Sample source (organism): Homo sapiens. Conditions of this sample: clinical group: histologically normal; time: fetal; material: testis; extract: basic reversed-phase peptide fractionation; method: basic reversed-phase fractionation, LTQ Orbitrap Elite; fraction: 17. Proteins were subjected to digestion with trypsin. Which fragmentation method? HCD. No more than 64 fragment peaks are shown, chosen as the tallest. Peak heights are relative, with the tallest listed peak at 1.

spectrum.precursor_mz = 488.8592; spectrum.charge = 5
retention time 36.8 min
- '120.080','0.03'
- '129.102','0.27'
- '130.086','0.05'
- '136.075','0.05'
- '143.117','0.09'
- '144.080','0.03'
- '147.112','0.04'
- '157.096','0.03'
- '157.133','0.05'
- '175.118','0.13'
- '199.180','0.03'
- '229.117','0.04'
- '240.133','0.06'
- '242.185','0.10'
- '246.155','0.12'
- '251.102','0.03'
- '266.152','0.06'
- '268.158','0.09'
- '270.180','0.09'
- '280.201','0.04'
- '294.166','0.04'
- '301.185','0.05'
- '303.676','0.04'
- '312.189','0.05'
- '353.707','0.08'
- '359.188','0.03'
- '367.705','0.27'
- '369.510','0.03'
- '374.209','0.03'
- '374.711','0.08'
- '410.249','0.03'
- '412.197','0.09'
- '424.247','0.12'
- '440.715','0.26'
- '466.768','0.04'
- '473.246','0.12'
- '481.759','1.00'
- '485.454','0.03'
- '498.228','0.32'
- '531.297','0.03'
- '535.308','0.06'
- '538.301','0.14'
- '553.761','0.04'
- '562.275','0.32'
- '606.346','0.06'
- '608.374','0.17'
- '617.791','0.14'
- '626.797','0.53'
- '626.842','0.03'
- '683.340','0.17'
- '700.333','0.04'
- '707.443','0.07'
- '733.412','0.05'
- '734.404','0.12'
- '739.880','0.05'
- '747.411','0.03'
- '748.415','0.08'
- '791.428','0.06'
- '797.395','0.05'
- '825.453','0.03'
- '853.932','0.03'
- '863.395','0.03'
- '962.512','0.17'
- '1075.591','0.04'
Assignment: HRLQAQLDLIEKDYADREAR [0.99]
Mods: none
Monoisotopic mass: 2439.2619 Da
Precursor mass error: -0.9 ppm
Species: Homo sapiens
Identified fragments:
136.075: imm. Y
175.118: y1
229.117: LD internal
246.155: y2
266.152: y4²⁺
268.158: b4²⁺
294.166: b2
303.676: b5²⁺
359.188: y6²⁺
367.705: b6²⁺
424.247: b7²⁺
440.715: y7²⁺
473.246: b8-NH3²⁺
481.759: b8²⁺
485.454: precursor-NH3⁵⁺
498.228: y8²⁺
531.297: y4
535.308: b4
538.301: b9²⁺
553.761: y9-NH3²⁺
562.275: y9²⁺
606.346: b5
617.791: y10-H2O²⁺
626.797: y10²⁺
683.340: y11²⁺
700.333: y6-NH3
734.404: b6
739.880: y12²⁺
797.395: y13²⁺
853.932: y14²⁺
863.395: y7-NH3
962.512: b8
1075.591: b9